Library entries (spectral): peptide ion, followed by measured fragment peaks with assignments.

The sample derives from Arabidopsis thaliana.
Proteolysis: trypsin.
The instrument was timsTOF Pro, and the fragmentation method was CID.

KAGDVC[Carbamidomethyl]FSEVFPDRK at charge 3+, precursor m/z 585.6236
331.689,5 <y5++>
369.186,7
372.198,5 <b4>
381.229,6 <y6++>
387.205,21
431.205,5
453.256,5 <b5-H2O>
471.268,10 <b5>
488.293,8
500.277,4
503.206,6
510.661,5
515.300,100 <y4>
534.268,7
540.282,5
574.287,5
587.269,7
614.257,7 <b6-NH3>
631.299,40 <b6>
643.330,6
662.368,66 <y5>
663.388,13
687.351,7
761.325,5 <b7-NH3>
761.430,16 <y6>
762.442,19
778.371,29 <y13++>
848.385,6 <b8-NH3>
848.399,17
865.396,9 <b8>
890.488,39 <y7>
976.452,12
977.521,14 <y8>
994.434,34 <b9>
994.465,13
1093.510,8 <b10>
1626.767,13 <y14>
1626.786,21
1737.862,24
1754.880,55 <precursor>
ID confidence: 99%

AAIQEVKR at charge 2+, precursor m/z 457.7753
258.183,7
265.040,13
303.219,8 <y2>
303.230,7
321.191,15 <y5-H2O++>
330.186,8
345.110,7
351.259,12
369.229,10
383.211,8
395.163,7
402.285,9 <y3>
403.289,15
414.205,8
448.237,7
449.765,8
482.211,8
498.228,8
531.333,26 <y4>
531.372,10
601.394,8
602.334,8
624.346,16
641.380,10 <y5-H2O>
642.239,7
642.358,18 <y5-NH3>
642.384,39
645.480,7
659.371,7
659.392,100 <y5>
659.429,9
669.386,10
698.462,8
723.347,8
737.431,14
772.482,38 <y6>
773.463,8
826.486,10 <y7-NH3>
843.510,15 <y7>
844.518,15 <y7 13C>
ID confidence: 99%

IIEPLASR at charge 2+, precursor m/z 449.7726
199.181,3 <a2>
227.180,21 <b2>
240.143,3
276.153,3
361.200,3
365.222,4
389.686,5
411.239,3
420.200,3
420.265,6
441.177,5
446.280,10 <y4>
476.239,7
480.249,3
487.298,4
501.279,3
522.314,4
525.321,5 <y5-H2O>
526.316,3 <y5-NH3>
542.248,4
543.333,100 <y5>
544.370,4
544.399,3
567.298,4
576.352,3
643.383,5
652.487,3
654.360,21 <y6-H2O>
656.405,3
659.335,3
671.389,12
672.374,57 <y6>
673.396,6
673.415,4
674.384,7
679.305,3
684.379,4
715.442,3
785.459,18 <y7>
785.489,5
ID confidence: 99%

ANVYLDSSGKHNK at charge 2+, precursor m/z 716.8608
285.158,8 <b3>
392.184,3 <int(YLD)>
398.222,9 <y3>
404.205,3
431.200,3 <b4-NH3>
448.214,3 <b4>
448.227,7
478.773,4
484.261,3 <y9-H2O++>
493.257,3 <y9++>
493.289,4
545.267,3
561.312,3 <b5>
575.286,5
596.801,3
608.810,9
609.315,11
625.334,3
643.802,3 <b12++>
664.347,4
670.369,5 <y6>
670.401,3
682.850,3
687.344,9
707.871,4 <precursor-H2O++>
708.368,5 <precursor-NH3++>
708.385,5
708.864,8
757.391,4 <y7>
757.413,3
833.400,3
857.413,4
872.435,18 <y8>
967.536,4
985.516,6 <y9>
986.539,3
1148.562,5 <y10>
1148.592,20
1325.724,5
1432.739,100 <precursor>
ID confidence: 99%